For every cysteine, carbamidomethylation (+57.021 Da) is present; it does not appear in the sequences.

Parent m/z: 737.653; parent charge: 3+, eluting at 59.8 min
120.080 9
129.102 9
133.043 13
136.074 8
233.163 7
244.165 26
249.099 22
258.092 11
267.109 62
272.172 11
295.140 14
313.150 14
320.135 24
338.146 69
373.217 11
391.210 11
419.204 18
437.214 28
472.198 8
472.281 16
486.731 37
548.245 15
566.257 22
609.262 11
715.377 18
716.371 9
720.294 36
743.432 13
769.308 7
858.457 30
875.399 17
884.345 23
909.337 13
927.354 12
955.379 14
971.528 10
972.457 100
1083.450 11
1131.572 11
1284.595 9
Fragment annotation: 272.172 is y2 +PR | 373.217 is y3 +T | 472.281 is y4 +V | 715.377 is y6 +NE | 875.399 is y7 +C | 972.457 is y8 +P | 486.731 is y8++ | 1284.595 is y11 +PSQ | 927.354 is b9 | 909.337 is b9-H2O | 295.140 is int. PSQ-H2O | 313.150 is int. PSQ | 133.043 is C(cam) immonium | 136.074 is Y immonium
Plausible peptides: {"SDGSGCYSLPSQPCNEVTPR": "strong, 90%"}
Monoisotopic mass: 2209.9368 Da
Cleavages seen: 7 of 19
Source protein: Dual specificity protein phosphatase 3 (DUSP3, P51452)
Residues: 17-36
Species: Homo sapiens
Cleavage: one end was not made by the enzyme
Stretches of unproven order: S1-L9, P10-Q12, N15-E16, P19-R20

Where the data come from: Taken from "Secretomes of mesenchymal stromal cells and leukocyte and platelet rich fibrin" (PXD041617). The sample derives from Homo sapiens. Experimental condition: material: L-PRF conditioned medium; extract: conditioned medium, 3 kDa ultrafiltration. enzyme=trypsin. Instrument: LTQ Orbitrap Elite (fragmentation by HCD).